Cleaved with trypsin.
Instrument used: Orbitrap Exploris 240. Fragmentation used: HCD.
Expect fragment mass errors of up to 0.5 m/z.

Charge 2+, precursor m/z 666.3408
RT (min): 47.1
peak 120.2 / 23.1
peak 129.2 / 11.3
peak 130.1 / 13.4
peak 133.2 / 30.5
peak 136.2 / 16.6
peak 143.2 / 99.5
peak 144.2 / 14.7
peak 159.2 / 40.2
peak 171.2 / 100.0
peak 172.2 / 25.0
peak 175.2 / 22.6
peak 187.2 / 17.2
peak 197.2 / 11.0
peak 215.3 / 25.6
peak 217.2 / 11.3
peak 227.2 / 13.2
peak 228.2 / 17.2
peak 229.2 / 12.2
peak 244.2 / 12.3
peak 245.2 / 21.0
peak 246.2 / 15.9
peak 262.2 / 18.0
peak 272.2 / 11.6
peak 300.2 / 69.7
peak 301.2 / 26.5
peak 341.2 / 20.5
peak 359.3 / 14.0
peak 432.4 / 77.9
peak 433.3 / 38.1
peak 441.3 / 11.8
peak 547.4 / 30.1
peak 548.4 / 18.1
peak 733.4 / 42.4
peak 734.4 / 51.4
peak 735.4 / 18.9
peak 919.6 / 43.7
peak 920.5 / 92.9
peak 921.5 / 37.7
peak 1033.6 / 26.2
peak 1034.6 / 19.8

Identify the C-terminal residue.
Arginine [R].

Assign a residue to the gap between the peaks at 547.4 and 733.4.
The difference is 186.0, which corresponds to tryptophan (W), residue mass 186.1.

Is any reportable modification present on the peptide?
No, nothing to report.

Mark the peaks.
a2 (143.2), immonium W (159.2), b2 (171.2), y1 (175.2), y2-18 (244.2), y2-17 (245.2), y2 (262.2), a3 (272.2), b3 (300.2), y4 (432.4), y5 (547.4), y6 (733.4), y7 (919.6)

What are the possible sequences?
GLEIWWDGISR - 99%